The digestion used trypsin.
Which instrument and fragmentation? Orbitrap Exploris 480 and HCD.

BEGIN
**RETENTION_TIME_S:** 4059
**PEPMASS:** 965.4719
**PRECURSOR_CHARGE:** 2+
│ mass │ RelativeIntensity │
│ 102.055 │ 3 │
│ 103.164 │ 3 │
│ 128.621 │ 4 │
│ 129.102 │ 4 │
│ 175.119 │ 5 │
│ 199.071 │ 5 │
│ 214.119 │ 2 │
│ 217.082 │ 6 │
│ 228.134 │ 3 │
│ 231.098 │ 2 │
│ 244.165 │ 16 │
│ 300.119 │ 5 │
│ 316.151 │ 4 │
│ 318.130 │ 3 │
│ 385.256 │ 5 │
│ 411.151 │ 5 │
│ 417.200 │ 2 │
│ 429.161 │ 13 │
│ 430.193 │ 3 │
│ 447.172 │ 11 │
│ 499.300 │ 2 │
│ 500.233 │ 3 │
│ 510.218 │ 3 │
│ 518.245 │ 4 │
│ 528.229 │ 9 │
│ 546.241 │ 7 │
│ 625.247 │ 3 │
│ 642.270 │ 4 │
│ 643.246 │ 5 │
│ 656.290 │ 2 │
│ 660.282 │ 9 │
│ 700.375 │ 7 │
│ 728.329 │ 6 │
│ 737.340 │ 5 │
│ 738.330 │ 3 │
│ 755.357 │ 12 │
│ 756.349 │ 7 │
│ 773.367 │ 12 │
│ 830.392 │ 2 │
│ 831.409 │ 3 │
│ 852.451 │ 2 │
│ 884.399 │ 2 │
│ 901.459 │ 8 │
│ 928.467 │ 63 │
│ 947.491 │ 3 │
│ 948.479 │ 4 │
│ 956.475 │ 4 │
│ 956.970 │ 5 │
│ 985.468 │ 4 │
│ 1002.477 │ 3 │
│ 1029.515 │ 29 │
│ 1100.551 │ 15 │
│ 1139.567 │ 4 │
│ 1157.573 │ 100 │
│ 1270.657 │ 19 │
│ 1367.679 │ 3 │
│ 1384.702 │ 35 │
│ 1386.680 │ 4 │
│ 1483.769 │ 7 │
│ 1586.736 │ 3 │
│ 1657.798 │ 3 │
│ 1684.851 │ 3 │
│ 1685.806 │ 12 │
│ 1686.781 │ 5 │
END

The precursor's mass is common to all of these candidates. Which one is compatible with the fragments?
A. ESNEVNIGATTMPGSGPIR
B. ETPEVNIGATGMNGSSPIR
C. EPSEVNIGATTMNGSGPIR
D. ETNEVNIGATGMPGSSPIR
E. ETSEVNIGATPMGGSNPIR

E

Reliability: 0.99
Fragment ions:
- y12+, 1157.573
- y9+, 928.467
- y14+, 1384.702
- y10+, 1029.515
- y13+, 1270.657
- y11+, 1100.551
- b4-H2O+, 429.161
- b7-H2O+, 755.357
- b7+, 773.367
- b4+, 447.172
- b5-H2O+, 528.229
- b6+, 660.282
- y7+, 700.375
- b5+, 546.241
- y15+, 1483.769
- int(SE), 217.082
- y3+, 385.256
- b3-H2O+, 300.119
- y1+, 175.119
- int(SE-H2O), 199.071
- int(SEV), 316.151
- b6-H2O+, 642.270
- y12-H2O+, 1139.567
- a5+, 518.245
- b3+, 318.130
- int(NI), 228.134
- a1+, 102.055
- int(SEVN), 430.193
- b10+, 1002.477
- y14-NH3+, 1367.679
- y8+, 831.409
- int(VN), 214.119
- b8+, 830.392
- b9-NH3+, 884.399
- int(TSEV), 417.200
- b2+, 231.098
- y4+, 499.300